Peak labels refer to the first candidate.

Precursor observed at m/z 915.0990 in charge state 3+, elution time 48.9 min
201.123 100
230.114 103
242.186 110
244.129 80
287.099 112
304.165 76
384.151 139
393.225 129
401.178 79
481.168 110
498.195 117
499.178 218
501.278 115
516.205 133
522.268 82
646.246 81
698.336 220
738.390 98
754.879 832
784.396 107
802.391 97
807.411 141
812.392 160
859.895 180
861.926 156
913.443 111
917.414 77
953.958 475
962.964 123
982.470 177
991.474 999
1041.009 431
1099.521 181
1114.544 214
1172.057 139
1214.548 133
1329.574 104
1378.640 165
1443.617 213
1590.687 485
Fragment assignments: 230.114 is b(3) | 287.099 is int GND | 304.165 is int FVG | 384.151 is b(5)-NH3 | 393.225 is y(3) | 401.178 is b(5) | 498.195 is b(6)-H2O | 499.178 is b(6)-NH3 | 516.205 is b(6) | 522.268 is y(4) | 646.246 is b(7)-NH3 | 698.336 is y(11)(2+) | 754.879 is y(12)(2+) | 807.411 is y(6) | 812.392 is y(13)(2+) | 861.926 is y(14)(2+) | 953.958 is y(15)-H2O(2+) | 962.964 is y(15)(2+) | 982.470 is y(16)-H2O(2+) | 991.474 is y(16)(2+) | 1041.009 is y(17)(2+) | 1114.544 is y(18)(2+) | 1172.057 is y(19)(2+) | 1378.640 is y(11)-NH3
Ranked matches:
* TGAGNDFVGW[+15.9949]VDLPVNYDREEFAR | 90%
Modified residues: oxidation on W10; Formula: C122H175N33O40; Mass error: +2.8 ppm; Explained intensity: 70%; Protein match: Glucose-6-phosphate isomerase (pgi, A3DBX9); Protein positions: 38-61; Organism: Acetivibrio thermocellus; Order not shown by the fragments: T1-A3, G4-N5, P14-D18, R19-E20, F22-R24

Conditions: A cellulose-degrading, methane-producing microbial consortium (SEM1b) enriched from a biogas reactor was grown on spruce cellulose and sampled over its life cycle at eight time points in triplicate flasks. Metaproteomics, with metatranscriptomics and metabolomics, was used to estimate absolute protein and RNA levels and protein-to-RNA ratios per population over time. For digestion, trypsin was used. Fragmentation was carried out by HCD, with Q Exactive as the instrument.